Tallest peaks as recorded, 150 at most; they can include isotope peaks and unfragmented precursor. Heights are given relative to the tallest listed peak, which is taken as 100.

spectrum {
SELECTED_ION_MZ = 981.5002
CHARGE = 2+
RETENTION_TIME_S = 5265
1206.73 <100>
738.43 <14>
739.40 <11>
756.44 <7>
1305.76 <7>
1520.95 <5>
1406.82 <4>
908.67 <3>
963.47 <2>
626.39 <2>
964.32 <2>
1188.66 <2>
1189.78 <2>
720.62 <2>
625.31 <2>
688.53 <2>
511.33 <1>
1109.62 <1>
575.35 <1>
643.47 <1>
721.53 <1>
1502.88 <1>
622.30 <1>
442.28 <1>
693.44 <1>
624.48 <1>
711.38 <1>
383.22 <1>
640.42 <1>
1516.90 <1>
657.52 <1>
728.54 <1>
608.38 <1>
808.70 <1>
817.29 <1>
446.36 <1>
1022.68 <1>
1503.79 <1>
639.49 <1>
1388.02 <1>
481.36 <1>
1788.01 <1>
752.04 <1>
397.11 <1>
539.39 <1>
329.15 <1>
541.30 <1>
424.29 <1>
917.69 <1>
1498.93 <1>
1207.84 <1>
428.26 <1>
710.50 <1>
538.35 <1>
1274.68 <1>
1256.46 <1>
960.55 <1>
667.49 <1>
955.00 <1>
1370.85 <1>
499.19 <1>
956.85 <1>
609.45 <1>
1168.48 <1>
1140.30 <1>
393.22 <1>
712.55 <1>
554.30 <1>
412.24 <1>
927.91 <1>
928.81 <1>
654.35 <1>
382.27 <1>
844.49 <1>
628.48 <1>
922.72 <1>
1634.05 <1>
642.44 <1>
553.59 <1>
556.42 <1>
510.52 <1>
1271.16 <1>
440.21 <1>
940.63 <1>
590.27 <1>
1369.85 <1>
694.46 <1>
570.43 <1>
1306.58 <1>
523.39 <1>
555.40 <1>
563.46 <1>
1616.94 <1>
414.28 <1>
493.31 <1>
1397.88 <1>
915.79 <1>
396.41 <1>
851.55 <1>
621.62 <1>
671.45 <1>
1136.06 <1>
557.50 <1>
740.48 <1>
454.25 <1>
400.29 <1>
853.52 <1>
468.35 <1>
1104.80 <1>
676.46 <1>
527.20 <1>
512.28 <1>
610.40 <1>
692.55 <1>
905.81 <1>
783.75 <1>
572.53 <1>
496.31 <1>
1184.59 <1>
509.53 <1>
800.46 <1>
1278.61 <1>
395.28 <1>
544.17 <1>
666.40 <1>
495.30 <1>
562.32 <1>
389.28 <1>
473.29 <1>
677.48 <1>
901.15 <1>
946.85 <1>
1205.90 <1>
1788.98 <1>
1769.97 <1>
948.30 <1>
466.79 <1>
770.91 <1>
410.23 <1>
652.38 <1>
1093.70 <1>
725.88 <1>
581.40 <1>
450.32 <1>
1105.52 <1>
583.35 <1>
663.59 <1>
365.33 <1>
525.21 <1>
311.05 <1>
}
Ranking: {"AGEAINTVPSNGYLEGTIR": "99%"}
Formula: C84H136N24O30
Theoretical neutral mass: 1960.9854 Da
Share of listed intensity explained: 59%
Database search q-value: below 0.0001
Protein: Uncharacterized hydrolase SAV1398 (SAV1398, Q99U87)
Protein positions: 234-252
Stretches of unproven order: A1-I5, P9-R19
What each peak is: 738.43 b8-H2O; 756.44 b8; 1206.73 y11; 1207.84 y11 isotope; 1305.76 y12; 1306.58 y12 isotope; 1406.82 y13; 1520.95 y14

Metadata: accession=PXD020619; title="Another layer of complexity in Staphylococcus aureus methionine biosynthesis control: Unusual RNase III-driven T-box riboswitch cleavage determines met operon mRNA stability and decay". The sample material stems from Staphylococcus aureus subsp. aureus str. Newman. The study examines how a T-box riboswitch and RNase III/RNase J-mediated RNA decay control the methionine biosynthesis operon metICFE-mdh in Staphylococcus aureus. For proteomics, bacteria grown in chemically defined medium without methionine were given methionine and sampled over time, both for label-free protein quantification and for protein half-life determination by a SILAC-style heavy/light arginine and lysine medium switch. Enzyme used for proteolysis: trypsin. Note that fragmentation was by CID. Fragment tolerance: 0.5 m/z.